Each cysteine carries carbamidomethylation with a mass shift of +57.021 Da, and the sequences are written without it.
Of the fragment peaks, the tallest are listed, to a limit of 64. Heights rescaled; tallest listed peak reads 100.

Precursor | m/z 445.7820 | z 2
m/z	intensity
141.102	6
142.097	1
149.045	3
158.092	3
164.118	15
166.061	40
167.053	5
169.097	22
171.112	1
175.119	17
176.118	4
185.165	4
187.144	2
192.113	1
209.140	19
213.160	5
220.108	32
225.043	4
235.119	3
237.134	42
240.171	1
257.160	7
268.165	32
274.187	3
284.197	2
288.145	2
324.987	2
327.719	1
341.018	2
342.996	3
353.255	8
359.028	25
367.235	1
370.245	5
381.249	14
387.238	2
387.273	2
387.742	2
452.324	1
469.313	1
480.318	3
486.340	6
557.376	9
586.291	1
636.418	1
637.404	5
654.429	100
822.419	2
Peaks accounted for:
y1: 175.119
y2: 274.187
y3: 387.273
y4: 486.340
y5: 557.376
y6: 654.429
y6(2+): 327.719
b2: 237.134
y1-NH3: 158.092
y2-NH3: 257.160
y3-NH3: 370.245
y4-NH3: 469.313
y6-NH3: 637.404
a2: 209.140
internal-PA-CO: 141.102
internal-PA: 169.097
internal-AV: 171.112
internal-VI-CO: 185.165
internal-VI: 213.160
internal-HP: 235.119
internal-PAV: 268.165
internal-AVI: 284.197
internal-PAVI: 381.249
internal-PAVIV: 480.318
Possible sequences:
#1 VHPAVIVR [0.99]
Mods: none; Chemical formula: C41H71N13O9; Theoretical neutral mass: 889.5498 Da; Precursor mass error: -0.4 ppm; Matched intensity: 66%; Backbone bonds with an ion: 6 of 7; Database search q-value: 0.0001; Source protein: 60S ribosomal protein L23-B (MMYC01_205454, A0A175W000); Taxon: Madurella mycetomatis; Observed mass: 889.549 Da

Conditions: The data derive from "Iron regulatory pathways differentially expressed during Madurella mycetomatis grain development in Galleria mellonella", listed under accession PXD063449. Species: Madurella mycetomatis. enzyme=trypsin. For these measurements the instrument was Q Exactive and fragmentation was done by HCD.